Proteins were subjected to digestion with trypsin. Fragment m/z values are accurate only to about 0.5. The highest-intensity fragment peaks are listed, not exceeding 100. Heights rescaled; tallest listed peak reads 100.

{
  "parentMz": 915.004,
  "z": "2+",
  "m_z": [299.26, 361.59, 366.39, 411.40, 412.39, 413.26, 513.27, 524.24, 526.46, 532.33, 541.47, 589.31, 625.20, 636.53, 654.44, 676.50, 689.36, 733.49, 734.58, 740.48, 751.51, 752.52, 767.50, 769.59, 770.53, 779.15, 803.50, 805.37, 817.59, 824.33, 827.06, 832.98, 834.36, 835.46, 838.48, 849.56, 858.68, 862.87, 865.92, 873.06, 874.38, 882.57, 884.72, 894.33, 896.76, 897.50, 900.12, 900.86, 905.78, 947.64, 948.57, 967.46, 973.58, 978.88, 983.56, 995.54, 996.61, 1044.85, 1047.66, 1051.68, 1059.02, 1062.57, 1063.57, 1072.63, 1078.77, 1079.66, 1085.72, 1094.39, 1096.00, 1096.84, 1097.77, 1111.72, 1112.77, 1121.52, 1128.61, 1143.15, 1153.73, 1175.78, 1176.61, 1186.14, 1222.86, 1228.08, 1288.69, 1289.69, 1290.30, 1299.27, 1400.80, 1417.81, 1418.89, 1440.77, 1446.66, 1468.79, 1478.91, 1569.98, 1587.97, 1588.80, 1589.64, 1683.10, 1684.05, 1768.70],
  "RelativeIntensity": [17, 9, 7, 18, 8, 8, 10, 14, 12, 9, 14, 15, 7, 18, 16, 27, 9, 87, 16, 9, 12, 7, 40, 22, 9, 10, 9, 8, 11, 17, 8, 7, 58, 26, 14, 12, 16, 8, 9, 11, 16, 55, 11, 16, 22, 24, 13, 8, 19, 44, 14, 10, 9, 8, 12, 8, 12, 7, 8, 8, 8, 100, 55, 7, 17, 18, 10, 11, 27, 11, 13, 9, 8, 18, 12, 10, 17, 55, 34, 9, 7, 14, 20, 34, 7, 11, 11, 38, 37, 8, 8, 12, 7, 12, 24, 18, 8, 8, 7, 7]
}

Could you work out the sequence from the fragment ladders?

The neutral mass calculated from the precursor m/z 915.004 and charge 2+ is 1827.993 Da.

y series, C-terminal residue first, counted from water plus a proton (19.018):
y? 532.33: +513.31 = an unresolved gap
y? 589.31: +56.98 = G
y? 676.50: +87.19 = S
y? 733.49: +56.99 = G
y? 834.36: +100.87 = T
y? 947.64: +113.28 = L/I
y? 1062.57: +114.93 = D
y? 1175.78: +113.21 = L/I
y? 1288.69: +112.91 = L/I
y? 1417.81: +129.12 = E
y? 1587.97: +170.16 = a gap that may be A + V, or G + L/I (this step gives no order)
How far from the last y ion to MH+? 241.03 = a gap that may be K/Q + L/I (this step gives no order)

We read the b series from the N-terminus, starting from a proton (1.007):
b? 299.26: +298.25 = an unresolved gap
b? 541.47: +242.21 = a gap that may be E + L/I, or K/Q + N (this step gives no order)
b? 654.44: +112.97 = L/I
b? 767.50: +113.06 = L/I
b? 882.57: +115.07 = D
b? 995.54: +112.97 = L/I
b? 1153.73: +158.19 = a gap that may be A + S, or G + T (this step gives no order)
b? 1468.79: +315.06 = a gap that may be E + W (this step gives no order)
b? 1683.10: +214.31 = a gap that may be D + V, or L/I + T (this step gives no order)
From the final b ion to the whole peptide (MH+ minus water): 127.89 = K/Q

From b 299.26, y 1587.97 and the neutral mass: 57.22 = G
From b 299.26, y 1417.81 and the neutral mass: 112.94 = L/I
From b 1468.79, y 532.33 and the neutral mass: 171.11 = a gap that may be G + N (this step gives no order)

Partial sequence: [gap 241.03]GLELLDLTGSG[gap 171.11][gap 214.31](K/Q). Each L may be isoleucine.

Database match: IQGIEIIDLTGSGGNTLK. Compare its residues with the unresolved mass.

- IQ: calculated 241.143, observed 241.03
- GN: calculated 171.064, observed 171.11
- TL: calculated 214.132, observed 214.31
Its calculated mass is 1827.994 Da, and the precursor gives 1827.993.

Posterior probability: 99%
Fragment assignments: b3 (299.26); b5-NH3 (524.24); y5 (532.33); b5 (541.47); y6 (589.31); b6-H2O (636.53); b6 (654.44); y7 (676.50); y8 (733.49); y8 isotope (734.58); b7 (767.50); y9 (834.36); y9 isotope (835.46); y17²⁺ (858.68); b8 (882.57); y10 (947.64); y10 isotope (948.57); b9 (995.54); y11 (1062.57); y11 isotope (1063.57); b10-H2O (1078.77); b10-NH3 (1079.66); b11 (1153.73); y12 (1175.78); y12 isotope (1176.61); b12-H2O (1222.86); y13 (1288.69); y14-NH3 (1400.80); y14 (1417.81); y14 isotope (1418.89); a15 (1440.77); b15 (1468.79); b16 or y16-H2O (1569.98); y16 (1587.97); y16 isotope (1588.80); b17 (1683.10); b17 isotope (1684.05)